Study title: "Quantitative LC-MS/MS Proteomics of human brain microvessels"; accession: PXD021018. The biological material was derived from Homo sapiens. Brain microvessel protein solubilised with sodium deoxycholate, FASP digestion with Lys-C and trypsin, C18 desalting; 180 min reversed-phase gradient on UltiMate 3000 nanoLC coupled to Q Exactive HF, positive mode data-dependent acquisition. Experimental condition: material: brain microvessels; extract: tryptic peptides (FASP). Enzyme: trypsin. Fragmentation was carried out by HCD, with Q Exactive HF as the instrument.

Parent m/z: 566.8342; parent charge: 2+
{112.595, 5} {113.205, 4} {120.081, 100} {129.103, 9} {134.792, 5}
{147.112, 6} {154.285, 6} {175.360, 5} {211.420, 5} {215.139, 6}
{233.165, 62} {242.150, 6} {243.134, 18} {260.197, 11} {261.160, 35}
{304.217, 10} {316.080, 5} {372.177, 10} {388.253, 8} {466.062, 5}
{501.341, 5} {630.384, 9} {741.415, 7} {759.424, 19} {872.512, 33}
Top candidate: LFLEEIQIK (0.99)
Elemental formula: C54H89N11O15; Error: -0.1 ppm; Bonds covered: 7 of 8; Species: Homo sapiens; Observed mass: 1131.654 Da; Specificity: one end was not made by the enzyme
Annotation: 120.081: imm. F, 233.165: a2, 261.160: b2, 872.512: y7, 759.424: y6, 243.134: int LE, 260.197: y2, 372.177: int LEE, 630.384: y5, 129.103: y1-H2O, 388.253: y3, 741.415: y6-H2O, 242.150: int IQ, 215.139: int LE-CO, 147.112: y1, 501.341: y4